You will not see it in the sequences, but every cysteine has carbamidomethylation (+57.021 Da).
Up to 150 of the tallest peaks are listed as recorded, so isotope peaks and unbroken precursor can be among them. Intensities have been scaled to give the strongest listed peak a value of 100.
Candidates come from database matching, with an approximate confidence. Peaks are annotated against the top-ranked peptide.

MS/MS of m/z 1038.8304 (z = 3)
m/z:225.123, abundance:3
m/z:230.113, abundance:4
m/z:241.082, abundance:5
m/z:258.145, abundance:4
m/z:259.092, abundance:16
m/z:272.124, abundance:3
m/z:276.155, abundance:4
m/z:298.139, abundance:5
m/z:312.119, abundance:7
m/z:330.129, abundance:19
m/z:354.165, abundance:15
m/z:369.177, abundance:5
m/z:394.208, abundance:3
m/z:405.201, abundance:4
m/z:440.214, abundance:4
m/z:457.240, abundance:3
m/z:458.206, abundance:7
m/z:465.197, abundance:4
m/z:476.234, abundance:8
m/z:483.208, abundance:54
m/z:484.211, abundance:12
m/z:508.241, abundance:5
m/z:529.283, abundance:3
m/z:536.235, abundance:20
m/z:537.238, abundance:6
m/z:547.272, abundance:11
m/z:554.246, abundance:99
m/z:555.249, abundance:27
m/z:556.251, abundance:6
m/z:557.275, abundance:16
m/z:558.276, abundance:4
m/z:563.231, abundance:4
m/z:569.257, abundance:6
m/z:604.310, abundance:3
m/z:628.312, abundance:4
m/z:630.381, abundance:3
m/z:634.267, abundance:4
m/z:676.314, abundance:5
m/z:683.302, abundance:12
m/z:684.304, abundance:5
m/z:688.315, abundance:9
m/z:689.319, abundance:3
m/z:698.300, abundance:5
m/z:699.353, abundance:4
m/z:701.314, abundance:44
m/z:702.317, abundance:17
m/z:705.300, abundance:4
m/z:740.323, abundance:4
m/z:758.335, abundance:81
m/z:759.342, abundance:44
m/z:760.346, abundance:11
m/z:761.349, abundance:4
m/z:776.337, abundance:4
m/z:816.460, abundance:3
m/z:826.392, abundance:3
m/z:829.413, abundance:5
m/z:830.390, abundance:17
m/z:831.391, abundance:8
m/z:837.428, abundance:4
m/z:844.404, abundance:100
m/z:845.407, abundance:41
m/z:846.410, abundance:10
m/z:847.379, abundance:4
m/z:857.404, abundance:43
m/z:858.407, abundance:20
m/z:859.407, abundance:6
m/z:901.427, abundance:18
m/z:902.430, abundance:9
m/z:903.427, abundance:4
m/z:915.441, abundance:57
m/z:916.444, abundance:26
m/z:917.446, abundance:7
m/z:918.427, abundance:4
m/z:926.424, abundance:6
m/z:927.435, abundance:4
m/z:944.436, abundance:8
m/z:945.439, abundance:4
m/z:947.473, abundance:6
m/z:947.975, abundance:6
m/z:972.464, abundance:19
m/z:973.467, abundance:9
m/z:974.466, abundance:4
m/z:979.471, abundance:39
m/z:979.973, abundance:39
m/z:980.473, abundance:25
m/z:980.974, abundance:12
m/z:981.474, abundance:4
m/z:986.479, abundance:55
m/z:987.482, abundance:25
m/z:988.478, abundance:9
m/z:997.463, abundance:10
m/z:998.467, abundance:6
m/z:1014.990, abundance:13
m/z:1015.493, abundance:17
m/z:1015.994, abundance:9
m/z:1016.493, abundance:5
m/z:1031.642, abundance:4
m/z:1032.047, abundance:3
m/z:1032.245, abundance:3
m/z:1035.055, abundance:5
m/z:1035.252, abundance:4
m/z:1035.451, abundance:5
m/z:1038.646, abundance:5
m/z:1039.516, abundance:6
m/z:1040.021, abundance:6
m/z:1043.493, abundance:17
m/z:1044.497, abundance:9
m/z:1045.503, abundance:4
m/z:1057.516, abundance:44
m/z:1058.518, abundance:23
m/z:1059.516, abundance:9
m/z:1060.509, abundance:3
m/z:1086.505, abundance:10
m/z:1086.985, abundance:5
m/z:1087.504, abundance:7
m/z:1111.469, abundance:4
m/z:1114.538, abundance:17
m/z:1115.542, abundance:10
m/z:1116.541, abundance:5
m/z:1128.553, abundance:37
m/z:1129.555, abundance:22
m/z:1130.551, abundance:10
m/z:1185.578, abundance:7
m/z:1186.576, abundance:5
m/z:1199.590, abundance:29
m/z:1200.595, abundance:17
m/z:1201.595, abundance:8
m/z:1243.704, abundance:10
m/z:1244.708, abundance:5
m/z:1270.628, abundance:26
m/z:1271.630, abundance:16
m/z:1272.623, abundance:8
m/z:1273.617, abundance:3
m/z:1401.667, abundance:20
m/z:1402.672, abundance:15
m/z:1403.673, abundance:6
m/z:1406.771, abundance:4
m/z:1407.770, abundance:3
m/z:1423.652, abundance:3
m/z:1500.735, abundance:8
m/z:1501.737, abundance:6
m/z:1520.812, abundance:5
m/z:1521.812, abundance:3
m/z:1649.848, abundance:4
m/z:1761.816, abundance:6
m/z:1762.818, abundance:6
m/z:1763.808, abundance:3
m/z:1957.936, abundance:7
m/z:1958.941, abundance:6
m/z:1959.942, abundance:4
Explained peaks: 276.155 [y2 +EK]; 405.201 [y3 +E]; 476.234 [y4 +A]; 547.272 [y5 +A]; 676.314 [y6 +E]; 844.404 [y8 +PA]; 915.441 [y9 +A]; 986.479 [y10 +A]; 1057.516 [y11 +A]; 1128.553 [y12 +A]; 1199.590 [y13 +A]; 1270.628 [y14 +A]; 1401.667 [y15 +M]; 1500.735 [y16 +V]; 1761.816 [y19 +GGM(+15.99)]; 1957.936 [y21 +PV]; 979.471 [y21²⁺]; 1014.990 [y22²⁺ +A]; 225.123 [b2 +(-17.03)-QI]; 354.165 [b3 +E]; 483.208 [b4 +E]; 554.246 [b5 +A]; 701.314 [b6 +F]; 758.335 [b7 +G]; 857.404 [b8 +V]; 944.436 [b9 +S]; 1086.505 [b11 +AA]; 258.145 [y2-H2O]; 826.392 [y8-H2O]; 947.473 [y21-CH4SO²⁺]; 465.197 [b4-H2O]; 536.235 [b5-H2O]; 683.302 [b6-H2O]; 740.323 [b7-H2O]; 926.424 [b9-H2O]; 997.463 [b10-H2O]; 829.413 [a8]; 916.444 [a9]; 1058.518 [a11]; 230.113 [int. SAA]; 241.082 [int. EE-H2O]; 259.092 [int. EE]; 272.124 [int. AEA]; 298.139 [int. PAE]; 312.119 [int. EEA-H2O]; 330.129 [int. EEA]; 369.177 [int. APAE]; 440.214 [int. PAEAA]; 458.206 [int. PVGGM(+15.99)]; 557.275 [int. PVGGM(+15.99)V]; 569.257 [int. PAEAAE]; 484.211 [b4 13C]; 537.238 [b5-H2O 13C]; 555.249 [b5 13C]; 556.251 [b5 13C2]; 558.276 [int. PVGGM(+15.99)V 13C]; 684.304 [b6-H2O 13C]; 702.317 [b6 13C]; 759.342 [b7 13C]; 760.346 [b7 13C2]; 761.349 [b7 13C3]; 845.407 [y8 13C]; 846.410 [y8 13C2]; 858.407 [b8 13C]; 859.407 [b8 13C2]; 917.446 [a9 13C]; 927.435 [b9-H2O 13C]; 945.439 [b9 13C]; 947.975 [y21-CH4SO²⁺ 13C]; 979.973 [y21²⁺ 13C]; 980.473 [y21²⁺ 13C2]; 980.974 [y21²⁺ 13C3]; 987.482 [y10 13C]; 988.478 [y10 13C2]; 998.467 [b10-H2O 13C]; 1015.493 [y22²⁺ 13C]; 1015.994 [y22²⁺ 13C2]; 1016.493 [y22²⁺ 13C3]; 1059.516 [a11 13C]; 1087.504 [b11 13C]; 1129.555 [y12 13C]; 1130.551 [y12 13C2]; 1200.595 [y13 13C]; 1201.595 [y13 13C2]; 1271.630 [y14 13C]; 1272.623 [y14 13C2]; 1273.617 [y14 13C3]; 1402.672 [y15 13C]; 1403.673 [y15 13C2]; 1501.737 [y16 13C]; 1762.818 [y19 13C]; 1763.808 [y19 13C2]; 1958.941 [y21 13C]; 1959.942 [y21 13C2]
Putative IDs:
1. (-17.03)-QIEEAFGVSAAAPVGGM(+15.99)VMAAAAAAPAEAAEEK (0.99)
Molecular formula: C134H212N34O47S2
Calculated monoisotopic mass: 3113.4686 Da
Mass error: +0.3 ppm
Intensity explained: 82%
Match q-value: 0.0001
Source protein: Large ribosomal subunit protein bL12 (rplL, P23349)

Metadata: This sample is of Synechocystis sp. PCC 6803 substr. GT-I origin. Conditions of this sample: strain: PCC 6803 substrain GT-I; material: cells; medium: BG-11; setting: turbidostat photobioreactor, artificial day-night light regime, 7% CO2. Proteins were subjected to digestion with trypsin. Acquisition: HCD on Q Exactive HF.